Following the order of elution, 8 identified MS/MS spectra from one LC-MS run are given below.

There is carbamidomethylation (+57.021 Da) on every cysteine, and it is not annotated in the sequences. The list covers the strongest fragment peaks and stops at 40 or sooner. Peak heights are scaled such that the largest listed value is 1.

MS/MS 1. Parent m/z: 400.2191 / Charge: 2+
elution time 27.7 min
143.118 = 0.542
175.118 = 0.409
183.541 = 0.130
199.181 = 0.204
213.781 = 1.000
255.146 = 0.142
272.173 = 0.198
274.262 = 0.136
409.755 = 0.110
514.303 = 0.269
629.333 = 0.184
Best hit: GLDEIPR, almost certain
Fragment assignments: a2 = 143.118, y1 = 175.118, y2-NH3 = 255.146, y2 = 272.173, y4 = 514.303, y5 = 629.333

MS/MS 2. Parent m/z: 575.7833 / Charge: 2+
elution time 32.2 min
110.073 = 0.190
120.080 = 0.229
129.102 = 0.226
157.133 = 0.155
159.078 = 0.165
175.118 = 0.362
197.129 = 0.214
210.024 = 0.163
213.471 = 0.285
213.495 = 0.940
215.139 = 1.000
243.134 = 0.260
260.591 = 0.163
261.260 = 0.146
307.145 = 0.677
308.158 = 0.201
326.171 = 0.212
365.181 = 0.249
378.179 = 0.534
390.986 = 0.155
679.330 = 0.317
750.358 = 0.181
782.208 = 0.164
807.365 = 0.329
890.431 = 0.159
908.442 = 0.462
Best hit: ELTGAGMLACK, almost certain
Fragment assignments: y1-H2O = 129.102, internal TG = 159.078, a2 = 215.139, b2 = 243.134, y2 = 307.145, b3-H2O = 326.171, y3 = 378.179, y6 = 679.330, y7 = 750.358, y9-H2O = 890.431, y9 = 908.442

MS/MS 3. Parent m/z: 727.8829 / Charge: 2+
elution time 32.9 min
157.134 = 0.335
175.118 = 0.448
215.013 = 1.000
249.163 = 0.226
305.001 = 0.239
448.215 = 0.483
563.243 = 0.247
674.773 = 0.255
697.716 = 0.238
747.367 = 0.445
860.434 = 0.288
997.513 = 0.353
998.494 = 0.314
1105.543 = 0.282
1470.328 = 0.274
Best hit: AITTAHLALDSADR, highly likely
Fragment assignments: a2 = 157.134, y1 = 175.118, y4 = 448.215, y5 = 563.243, y7 = 747.367, y8 = 860.434, y9 = 997.513

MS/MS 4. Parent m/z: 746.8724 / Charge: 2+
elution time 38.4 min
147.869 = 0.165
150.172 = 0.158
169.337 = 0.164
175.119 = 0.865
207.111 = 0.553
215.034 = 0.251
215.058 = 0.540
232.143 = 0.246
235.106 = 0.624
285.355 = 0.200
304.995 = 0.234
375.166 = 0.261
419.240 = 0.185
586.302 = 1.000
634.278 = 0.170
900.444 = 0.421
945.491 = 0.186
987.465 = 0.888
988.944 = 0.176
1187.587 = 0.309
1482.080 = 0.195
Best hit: AYASISTNVPEQGR, highly likely
Fragment assignments: y1 = 175.119, a2 = 207.111, y2 = 232.143, b2 = 235.106, b4-H2O = 375.166, y5 = 586.302, y8 = 900.444, b10-NH3 = 987.465, y11 = 1187.587

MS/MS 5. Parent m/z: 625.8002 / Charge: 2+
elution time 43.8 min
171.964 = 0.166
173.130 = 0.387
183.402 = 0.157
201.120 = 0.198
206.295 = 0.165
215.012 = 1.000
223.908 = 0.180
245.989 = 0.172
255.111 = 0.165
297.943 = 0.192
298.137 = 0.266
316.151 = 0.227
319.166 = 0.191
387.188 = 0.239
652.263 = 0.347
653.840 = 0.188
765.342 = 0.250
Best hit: DSIAVISMDDGK, highly likely
Fragment assignments: b3 = 316.151, y3 = 319.166, b4 = 387.188, y6 = 652.263, y7 = 765.342

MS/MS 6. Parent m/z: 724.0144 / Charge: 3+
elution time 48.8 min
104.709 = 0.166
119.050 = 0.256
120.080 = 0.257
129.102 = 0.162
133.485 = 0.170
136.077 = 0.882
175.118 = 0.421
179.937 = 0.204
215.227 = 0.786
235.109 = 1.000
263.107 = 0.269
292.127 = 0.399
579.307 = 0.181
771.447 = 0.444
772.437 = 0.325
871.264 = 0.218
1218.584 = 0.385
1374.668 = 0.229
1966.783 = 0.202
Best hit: DFYQELGVSSDASPEEIKR, highly likely
Fragment assignments: F immonium = 120.080, Y immonium = 136.077, y1 = 175.118, a2 = 235.109, b2 = 263.107, internal YQ = 292.127, y6 = 771.447, y11 = 1218.584, y13 = 1374.668

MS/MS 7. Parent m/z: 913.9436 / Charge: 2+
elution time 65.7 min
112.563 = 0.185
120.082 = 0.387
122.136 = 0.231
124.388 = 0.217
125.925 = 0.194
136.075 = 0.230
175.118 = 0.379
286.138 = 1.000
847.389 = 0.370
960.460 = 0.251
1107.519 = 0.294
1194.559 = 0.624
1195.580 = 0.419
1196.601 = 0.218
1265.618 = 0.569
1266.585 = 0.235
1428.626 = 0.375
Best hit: IGDLYASFLDEEAVER, highly likely
Fragment assignments: F immonium = 120.082, Y immonium = 136.075, y1 = 175.118, b3 = 286.138, y7 = 847.389, y8 = 960.460, y9 = 1107.519, y10 = 1194.559, y11 = 1265.618

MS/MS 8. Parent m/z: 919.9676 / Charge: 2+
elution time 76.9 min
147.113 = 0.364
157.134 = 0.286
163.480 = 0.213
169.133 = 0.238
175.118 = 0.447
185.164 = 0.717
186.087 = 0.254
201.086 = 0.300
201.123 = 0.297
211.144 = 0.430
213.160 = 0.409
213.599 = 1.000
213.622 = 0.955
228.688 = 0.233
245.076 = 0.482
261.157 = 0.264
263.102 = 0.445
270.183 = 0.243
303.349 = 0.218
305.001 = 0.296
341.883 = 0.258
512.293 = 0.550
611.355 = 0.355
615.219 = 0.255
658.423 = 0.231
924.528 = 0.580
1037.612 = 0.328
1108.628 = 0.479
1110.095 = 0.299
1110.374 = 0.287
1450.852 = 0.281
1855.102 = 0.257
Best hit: (-17.03)-QVFDEEALAELVHSIR, highly likely
Fragment assignments: y1 = 175.118, y4 = 512.293, y5 = 611.355, y8 = 924.528, y9 = 1037.612, y10 = 1108.628

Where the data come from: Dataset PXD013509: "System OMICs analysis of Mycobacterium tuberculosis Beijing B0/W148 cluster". The sample comes from Mycobacterium tuberculosis. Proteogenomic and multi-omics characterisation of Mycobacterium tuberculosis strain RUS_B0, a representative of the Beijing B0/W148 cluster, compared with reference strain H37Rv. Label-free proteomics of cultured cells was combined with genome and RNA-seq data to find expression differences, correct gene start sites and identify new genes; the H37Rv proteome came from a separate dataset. Sample conditions: material: cells; medium: Middlebrook 7H9 with OADC; extract: whole-cell lysate, in-gel trypsin digest. Proteins were proteolysed with trypsin. Acquisition instrument: Q Exactive.